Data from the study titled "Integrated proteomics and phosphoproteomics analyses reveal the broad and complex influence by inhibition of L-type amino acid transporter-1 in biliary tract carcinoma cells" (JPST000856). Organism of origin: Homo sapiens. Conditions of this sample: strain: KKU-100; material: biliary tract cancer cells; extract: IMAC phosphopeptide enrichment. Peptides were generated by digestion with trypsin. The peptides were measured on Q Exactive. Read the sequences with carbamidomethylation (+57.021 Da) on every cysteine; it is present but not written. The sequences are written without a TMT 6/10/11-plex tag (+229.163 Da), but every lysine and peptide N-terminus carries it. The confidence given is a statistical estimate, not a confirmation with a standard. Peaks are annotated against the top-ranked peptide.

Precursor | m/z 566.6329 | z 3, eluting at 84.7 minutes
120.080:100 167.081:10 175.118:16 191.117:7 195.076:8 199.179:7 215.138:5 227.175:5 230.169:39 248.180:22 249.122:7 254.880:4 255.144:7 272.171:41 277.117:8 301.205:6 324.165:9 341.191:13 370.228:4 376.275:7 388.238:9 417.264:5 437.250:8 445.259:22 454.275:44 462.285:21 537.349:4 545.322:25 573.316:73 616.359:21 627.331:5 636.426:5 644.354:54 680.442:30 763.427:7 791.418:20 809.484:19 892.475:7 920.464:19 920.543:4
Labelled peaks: 175.118 y(1); 272.171 y(2); 301.205 b(1); 388.238 b(2); 445.259 b(3); 573.316 b(4); 644.354 b(5); 791.418 b(6); 920.464 b(7); 255.144 y(2)-NH3; 341.191 y(3)-H3PO4; 454.275 y(4)-H3PO4; 324.165 y(5)-H2O++; 680.442 y(6)-H3PO4; 809.484 y(7)-H3PO4; 370.228 b(2)-H2O; 417.264 a(3); 545.322 a(4); 616.359 a(5); 763.427 a(6); 199.179 internal-LI-CO; 227.175 internal-LI; 249.122 internal-FE-CO; 277.117 internal-FE; 120.080 F immonium; 230.169 intact tag
ID: ASGQAFELILS[Phospho]PR
Conf.: 99%
Modified residues: phosphorylation on S11
Calculated mass: 1696.8752 Da
Precursor mass error: +1.0 ppm
Share of listed intensity explained: 84%
Bond coverage: 9 of 12
Species: Homo sapiens
Measured neutral mass: 1696.877 Da
Residues whose order the peaks leave open: L8-S11